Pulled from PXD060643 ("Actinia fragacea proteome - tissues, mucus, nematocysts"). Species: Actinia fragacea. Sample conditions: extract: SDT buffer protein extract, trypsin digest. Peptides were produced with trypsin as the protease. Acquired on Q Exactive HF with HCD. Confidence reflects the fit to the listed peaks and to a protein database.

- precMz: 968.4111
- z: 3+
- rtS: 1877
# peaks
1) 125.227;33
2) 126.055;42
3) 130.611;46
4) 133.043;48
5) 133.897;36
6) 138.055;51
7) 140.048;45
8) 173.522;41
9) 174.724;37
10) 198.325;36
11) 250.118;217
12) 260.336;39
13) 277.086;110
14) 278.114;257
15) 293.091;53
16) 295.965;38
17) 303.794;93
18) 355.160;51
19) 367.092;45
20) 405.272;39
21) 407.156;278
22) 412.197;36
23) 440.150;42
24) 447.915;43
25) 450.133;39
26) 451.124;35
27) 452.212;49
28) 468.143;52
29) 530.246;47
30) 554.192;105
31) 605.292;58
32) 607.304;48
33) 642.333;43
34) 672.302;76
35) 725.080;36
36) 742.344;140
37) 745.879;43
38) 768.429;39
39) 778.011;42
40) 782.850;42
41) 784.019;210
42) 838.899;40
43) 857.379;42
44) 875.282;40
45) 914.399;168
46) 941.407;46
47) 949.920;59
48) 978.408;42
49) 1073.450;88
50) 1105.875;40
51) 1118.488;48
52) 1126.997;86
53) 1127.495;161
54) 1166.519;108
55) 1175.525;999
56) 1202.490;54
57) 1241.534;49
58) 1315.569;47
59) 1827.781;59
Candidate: NYEM[Oxidation]PPEQAPTNEALESEDHGNEGTK (90%)
Mods: oxidation on M4 | Chemical formula: C119H179N33O50S | Calculated monoisotopic mass: 2902.2199 Da | Share of listed intensity explained: 65% | Bond coverage: 12 of 25 | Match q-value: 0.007
Fragment matches: 250.118 a2, 277.086 internal EM[Oxidation], 278.114 b2, 355.160 internal PEQ, 407.156 b3, 440.150 internal YEM[Oxidation], 452.212 internal PPEQ, 554.192 b4, 605.292 y6, 742.344 y7, 857.379 y8, 914.399 y17++, 941.407 y18-NH3++, 949.920 y18++, 1073.450 y10, 1118.488 y21-NH3++, 1126.997 y21++, 1127.495 y21++ iso1, 1166.519 y22-H2O++, 1175.525 y22++, 1202.490 y11, 1315.569 y12, 1827.781 y17